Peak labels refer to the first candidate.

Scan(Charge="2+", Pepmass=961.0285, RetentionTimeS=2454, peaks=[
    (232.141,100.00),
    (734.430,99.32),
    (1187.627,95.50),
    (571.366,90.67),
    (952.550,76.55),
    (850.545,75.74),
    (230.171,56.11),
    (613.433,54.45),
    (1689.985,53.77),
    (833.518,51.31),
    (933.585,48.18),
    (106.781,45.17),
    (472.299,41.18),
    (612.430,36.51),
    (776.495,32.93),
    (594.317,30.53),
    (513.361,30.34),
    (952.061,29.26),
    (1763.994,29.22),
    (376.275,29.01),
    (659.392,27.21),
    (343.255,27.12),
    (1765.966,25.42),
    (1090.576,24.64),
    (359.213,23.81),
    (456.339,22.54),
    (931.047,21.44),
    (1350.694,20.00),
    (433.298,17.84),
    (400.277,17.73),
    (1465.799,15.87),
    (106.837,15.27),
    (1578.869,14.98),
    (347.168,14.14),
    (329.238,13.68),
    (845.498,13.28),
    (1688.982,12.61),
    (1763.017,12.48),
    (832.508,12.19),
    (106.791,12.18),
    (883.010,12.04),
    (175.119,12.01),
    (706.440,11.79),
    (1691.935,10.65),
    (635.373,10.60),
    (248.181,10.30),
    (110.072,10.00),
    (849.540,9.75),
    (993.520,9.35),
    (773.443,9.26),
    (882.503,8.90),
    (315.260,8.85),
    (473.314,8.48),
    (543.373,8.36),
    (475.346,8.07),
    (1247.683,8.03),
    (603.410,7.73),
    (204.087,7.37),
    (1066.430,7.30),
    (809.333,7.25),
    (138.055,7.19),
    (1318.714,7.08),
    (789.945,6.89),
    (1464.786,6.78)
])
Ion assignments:
230.171	cleaved tag
359.213	b1
376.275	y1
433.298	y2
472.299	b2
543.373	a3
571.366	b3
594.317	y9^2+
659.392	y4
734.430	b4
773.443	y5
993.520	y7
1090.576	y8
1187.627	y9
1350.694	y10
Possible sequences: {"(+229.16)-ELVYPPGYNPEGK(+229.16)": "firm, 99%"}
PTMs: a TMT 6/10/11-plex tag on the N-terminus and a TMT 6/10/11-plex tag on K13
Chemical formula: C84[13C]8H139N17[15N]2O25
Monoisotopic mass: 1920.0399 Da
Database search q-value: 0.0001
Stretches of unproven order: G7-Y8, P10-E11

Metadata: Sample organism: Rattus norvegicus. Conditions of this sample: material: adenohypophysis; multiplexed conditions: negative control and GnRH (gonadorelin) treated. Digestion enzyme: trypsin. Data were collected with HCD fragmentation on Q Exactive HF.